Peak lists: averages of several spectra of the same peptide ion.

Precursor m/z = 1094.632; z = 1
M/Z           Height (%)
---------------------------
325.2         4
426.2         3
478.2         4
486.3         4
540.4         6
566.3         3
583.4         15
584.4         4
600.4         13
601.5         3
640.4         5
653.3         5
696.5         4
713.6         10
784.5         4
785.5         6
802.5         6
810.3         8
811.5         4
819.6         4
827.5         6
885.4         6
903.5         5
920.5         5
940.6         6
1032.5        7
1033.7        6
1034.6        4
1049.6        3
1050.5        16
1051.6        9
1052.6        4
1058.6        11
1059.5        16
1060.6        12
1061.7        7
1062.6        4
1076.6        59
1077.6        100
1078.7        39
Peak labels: 600.4 (y5), 713.6 (y6 +L), 827.5 (y7 +N), 940.6 (y8 +L), 583.4 (y5-NH3), 1076.6 (prec-H2O), 1077.6 (prec-NH3), 584.4 (y5-NH3 13C), 601.5 (y5 13C)
Peptide: GPLNLPNLTR (confident)
Formula: C48H83N15O14; Source protein: Phosphopentomutase (deoB, P0A6K6); Position in protein: 49-58; Order not fixed by the main ion series: G1-P2, P6-R10

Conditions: Sampled organism(s): Escherichia coli. The fragmentation method was CID. Fragment m/z values are accurate only to about 0.5.